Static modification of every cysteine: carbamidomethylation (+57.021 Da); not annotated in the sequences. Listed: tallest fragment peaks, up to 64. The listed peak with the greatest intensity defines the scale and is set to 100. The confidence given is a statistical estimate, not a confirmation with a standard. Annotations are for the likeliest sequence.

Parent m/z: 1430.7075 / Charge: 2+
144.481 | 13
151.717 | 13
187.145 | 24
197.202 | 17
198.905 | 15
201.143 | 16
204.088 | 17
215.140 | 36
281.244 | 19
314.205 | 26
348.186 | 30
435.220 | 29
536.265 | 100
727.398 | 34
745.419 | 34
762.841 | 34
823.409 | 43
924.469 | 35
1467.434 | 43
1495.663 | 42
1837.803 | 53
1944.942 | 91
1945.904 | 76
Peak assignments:
348.186: y(4)+
435.220: y(5)+ +S
536.265: y(6)+ +T
823.409: y(9)+ +TSV
924.469: y(10)+ +T
1945.904: y(19)+
215.140: b(2)+ +TI
314.205: b(3)+ +V
727.398: b(7)+
187.145: a(2)+
Leading candidate: TIVADNLSTPFATNLCFATTSVTSGSGK - 90%
Modified residues: only the fixed ones; Elemental formula: C123H198N32O44S; Monoisotopic mass: 2859.3960 Da; Observed mass: 2859.400 Da; Residues whose order the peaks leave open: T1-I2, A4-L7, S8-T9, P10-A18, T20-V22, G25-K28

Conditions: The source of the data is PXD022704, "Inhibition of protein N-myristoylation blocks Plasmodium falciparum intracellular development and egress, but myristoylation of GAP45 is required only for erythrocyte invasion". Sample from Plasmodium falciparum 3D7. Proteolysis: trypsin. MS/MS acquired on Q Exactive.